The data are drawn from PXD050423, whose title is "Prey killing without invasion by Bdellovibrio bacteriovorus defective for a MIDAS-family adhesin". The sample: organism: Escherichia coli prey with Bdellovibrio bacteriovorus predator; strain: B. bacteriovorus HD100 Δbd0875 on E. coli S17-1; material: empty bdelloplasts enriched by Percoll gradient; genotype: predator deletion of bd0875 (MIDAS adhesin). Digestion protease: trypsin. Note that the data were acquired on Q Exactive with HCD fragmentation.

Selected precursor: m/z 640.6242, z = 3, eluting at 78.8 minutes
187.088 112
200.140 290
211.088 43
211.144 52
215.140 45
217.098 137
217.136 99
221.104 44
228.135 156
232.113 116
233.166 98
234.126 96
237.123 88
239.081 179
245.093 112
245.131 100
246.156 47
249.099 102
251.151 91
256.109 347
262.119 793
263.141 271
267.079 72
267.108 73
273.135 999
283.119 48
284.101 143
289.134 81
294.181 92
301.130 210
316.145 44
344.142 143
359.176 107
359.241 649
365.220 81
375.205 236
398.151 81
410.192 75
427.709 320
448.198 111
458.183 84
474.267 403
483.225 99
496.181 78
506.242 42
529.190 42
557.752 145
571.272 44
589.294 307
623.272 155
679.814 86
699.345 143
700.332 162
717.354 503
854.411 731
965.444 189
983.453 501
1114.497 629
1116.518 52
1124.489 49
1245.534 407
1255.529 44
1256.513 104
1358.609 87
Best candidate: NWFNLMMEHQDDLAR - 0.99
Mods: none
Chemical formula: C83H122N24O25S2
Precursor mass error: +2.8 ppm
Matched intensity: 78%
Cleavages seen: 12 of 14
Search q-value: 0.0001
Neutral mass: 1918.851 Da
Ion assignments: int(NL-CO) 200.140, int(LM-CO) 217.136, int(NL) 228.135, int(FN-CO) 234.126, int(LM) 245.131, y2 246.156, int(EH-H2O) 249.099, int(FN) 262.119, int(EH) 267.108, a2 273.135, b2-H2O 283.119, b2-NH3 284.101, b2 301.130, y6^2 359.176, y3 359.241, int(FNL) 375.205, int(MEH) 398.151, y7^2 427.709, b3 448.198, y4 474.267, y8-H2O^2 483.225, int(HQDD) 496.181, int(FNLM) 506.242, int(MMEH) 529.190, y9^2 557.752, y5 589.294, y10^2 623.272, y11^2 679.814, y6-H2O 699.345, y6-NH3 700.332, y6 717.354, y7 854.411, y8-H2O 965.444, y8 983.453, y9 1114.497, y10 1245.534, y11 1358.609